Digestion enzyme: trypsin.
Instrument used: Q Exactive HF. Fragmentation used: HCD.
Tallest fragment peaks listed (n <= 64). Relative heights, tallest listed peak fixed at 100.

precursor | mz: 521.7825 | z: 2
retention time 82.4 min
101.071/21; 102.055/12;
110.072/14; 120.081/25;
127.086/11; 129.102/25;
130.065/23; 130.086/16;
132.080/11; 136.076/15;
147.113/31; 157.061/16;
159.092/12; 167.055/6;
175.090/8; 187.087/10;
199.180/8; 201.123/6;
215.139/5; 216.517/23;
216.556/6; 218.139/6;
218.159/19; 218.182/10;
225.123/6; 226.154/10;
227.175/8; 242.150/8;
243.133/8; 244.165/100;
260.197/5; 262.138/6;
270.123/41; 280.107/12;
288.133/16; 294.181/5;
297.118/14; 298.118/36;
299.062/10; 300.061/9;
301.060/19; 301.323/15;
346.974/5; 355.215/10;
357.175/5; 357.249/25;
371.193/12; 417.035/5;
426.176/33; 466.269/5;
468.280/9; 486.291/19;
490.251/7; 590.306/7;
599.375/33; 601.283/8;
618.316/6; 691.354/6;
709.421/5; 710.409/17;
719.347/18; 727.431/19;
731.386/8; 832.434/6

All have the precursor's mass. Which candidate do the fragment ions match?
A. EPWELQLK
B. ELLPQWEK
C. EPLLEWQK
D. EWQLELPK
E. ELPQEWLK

D, that is, EWQLELPK. b and y ions matched: 2 for A, 2 for B, 1 for C, 6 for D and 3 for E.

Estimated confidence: very high, 99%
Annotation: 244.165 is y2, 298.118 is b2-H2O, 599.375 is y5, 426.176 is b3-H2O, 147.113 is y1, 357.249 is y3, 129.102 is y1-H2O, 101.071 is immonium Q, 486.291 is y4, 727.431 is y6, 710.409 is y6-NH3, 130.086 is y1-NH3, 288.133 is a2, 159.092 is immonium W, 102.055 is a1, 371.193 is internal-QLE, 355.215 is y6-H2O(2+), 226.154 is y2-H2O, 468.280 is y4-H2O, 243.133 is internal-LE, 242.150 is internal-QL, 225.123 is internal-LE-H2O, 215.139 is internal-LE-CO, 709.421 is y6-H2O